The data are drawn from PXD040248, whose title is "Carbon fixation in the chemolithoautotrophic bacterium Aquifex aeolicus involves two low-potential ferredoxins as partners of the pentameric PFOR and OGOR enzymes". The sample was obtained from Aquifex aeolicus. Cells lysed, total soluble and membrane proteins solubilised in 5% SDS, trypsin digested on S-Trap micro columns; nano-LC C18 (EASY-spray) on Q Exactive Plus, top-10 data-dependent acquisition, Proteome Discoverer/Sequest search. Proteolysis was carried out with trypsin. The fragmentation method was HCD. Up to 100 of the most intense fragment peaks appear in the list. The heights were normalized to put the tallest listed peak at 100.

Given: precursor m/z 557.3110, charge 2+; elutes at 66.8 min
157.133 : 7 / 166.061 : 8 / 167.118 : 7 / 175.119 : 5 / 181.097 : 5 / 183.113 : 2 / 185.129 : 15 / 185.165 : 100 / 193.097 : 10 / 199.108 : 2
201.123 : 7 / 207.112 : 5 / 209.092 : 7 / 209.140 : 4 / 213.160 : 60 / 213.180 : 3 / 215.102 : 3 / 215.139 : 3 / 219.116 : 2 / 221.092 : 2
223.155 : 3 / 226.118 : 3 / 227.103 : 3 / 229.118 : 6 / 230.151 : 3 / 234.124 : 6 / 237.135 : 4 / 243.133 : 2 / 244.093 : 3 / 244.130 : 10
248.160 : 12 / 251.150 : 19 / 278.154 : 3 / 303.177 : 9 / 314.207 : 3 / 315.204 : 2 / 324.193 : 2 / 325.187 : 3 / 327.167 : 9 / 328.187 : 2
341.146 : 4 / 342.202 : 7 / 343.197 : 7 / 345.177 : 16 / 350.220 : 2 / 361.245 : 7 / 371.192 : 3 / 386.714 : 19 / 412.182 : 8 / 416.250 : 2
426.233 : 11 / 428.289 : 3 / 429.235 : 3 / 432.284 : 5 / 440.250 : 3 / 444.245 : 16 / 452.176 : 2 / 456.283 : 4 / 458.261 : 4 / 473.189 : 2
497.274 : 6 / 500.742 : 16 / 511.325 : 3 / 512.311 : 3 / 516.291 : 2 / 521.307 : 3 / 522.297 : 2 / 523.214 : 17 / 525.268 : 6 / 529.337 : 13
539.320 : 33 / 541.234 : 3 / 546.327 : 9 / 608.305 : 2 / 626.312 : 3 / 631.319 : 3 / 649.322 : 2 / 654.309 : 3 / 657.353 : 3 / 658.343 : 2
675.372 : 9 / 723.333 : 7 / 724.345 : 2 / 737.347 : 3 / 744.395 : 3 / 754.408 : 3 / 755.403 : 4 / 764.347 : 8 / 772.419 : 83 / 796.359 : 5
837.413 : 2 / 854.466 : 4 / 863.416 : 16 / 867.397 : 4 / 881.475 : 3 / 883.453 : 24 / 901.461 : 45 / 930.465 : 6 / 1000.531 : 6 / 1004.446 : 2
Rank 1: LVEPENALTK
How sure: confident, 99%
Other candidates: none found
Modified residues: none
Elemental formula: C49H84N12O17
Intensity explained: 55%
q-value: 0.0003
Taxon: Aquifex aeolicus
Neutral mass: 1112.607 Da
Stretches of unproven order: T9-K10
What each peak is:
a2	185.17
y7	772.42
b2	213.16
y8	901.46
y8-H2O	883.45
y7^2+	386.71
internal-AL	185.13
y2	248.16
y6	675.37
y5	546.33
internal-PENA	412.18
internal-AL-CO	157.13
y3	361.25
internal-EP-H2O	209.09
b3	342.20
internal-VE-CO	201.12
y9	1000.53
internal-VE	229.12
internal-PENAL	525.27
y4	432.28
internal-PEN	341.15
internal-LT	215.14
y7-H2O	754.41
y6-H2O	657.35
internal-PENALT	626.31
internal-EP	227.10
a3	314.21
internal-EN	244.09
y2-H2O	230.15
y6-NH3	658.34
internal-EP-CO	199.11
b3-H2O	324.19